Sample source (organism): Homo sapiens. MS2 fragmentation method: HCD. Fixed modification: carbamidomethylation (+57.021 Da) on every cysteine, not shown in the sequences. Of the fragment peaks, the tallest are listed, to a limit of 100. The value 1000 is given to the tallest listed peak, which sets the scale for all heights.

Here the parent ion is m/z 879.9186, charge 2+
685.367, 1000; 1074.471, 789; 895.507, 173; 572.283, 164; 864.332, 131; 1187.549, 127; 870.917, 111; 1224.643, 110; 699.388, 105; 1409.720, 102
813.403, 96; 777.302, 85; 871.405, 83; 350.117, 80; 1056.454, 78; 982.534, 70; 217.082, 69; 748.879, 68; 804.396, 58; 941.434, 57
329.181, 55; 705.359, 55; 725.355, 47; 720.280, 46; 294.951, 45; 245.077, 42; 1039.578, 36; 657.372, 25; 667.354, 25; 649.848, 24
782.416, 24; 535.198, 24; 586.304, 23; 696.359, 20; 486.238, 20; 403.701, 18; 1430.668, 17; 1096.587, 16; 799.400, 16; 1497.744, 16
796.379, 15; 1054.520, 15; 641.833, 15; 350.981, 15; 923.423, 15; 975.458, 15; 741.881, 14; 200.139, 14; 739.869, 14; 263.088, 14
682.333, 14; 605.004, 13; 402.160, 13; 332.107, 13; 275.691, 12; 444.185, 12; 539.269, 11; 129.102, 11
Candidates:
1) KAEGWLPLSGGQGQSED - 99%
Bonds covered: 13 of 16
Source protein: Rabenosyn-5 (RBSN, Q9H1K0)
Organism: Homo sapiens
Residues whose order the peaks leave open: K1-A2, G4-W5, G13-Q14
Interpreted peaks: 685.37 (b6); 1074.47 (y11); 895.51 (b8); 572.28 (b5); 864.33 (y9); 1187.55 (y12); 870.92 (p-H2O^2); 1224.64 (b12); 1409.72 (b14); 813.40 (b16^2); 777.30 (y8); 871.41 (p-NH3^2); 350.12 (y3); 1056.45 (y11-H2O); 982.53 (b9); 217.08 (int. SE); 748.88 (b15^2); 804.40 (b16-H2O^2); 329.18 (b3); 705.36 (b14^2); 720.28 (y7); 245.08 (y2-H2O); 657.37 (a6); 667.35 (b6-H2O); 782.42 (b7); 535.20 (y5); 696.36 (b14-H2O^2); 486.24 (int. EGWL); 1430.67 (y14); 1096.59 (b11); 200.14 (b2); 739.87 (b15-H2O^2); 263.09 (y2); 402.16 (int. GQSE); 332.11 (y3-H2O); 444.19 (int. AEGW)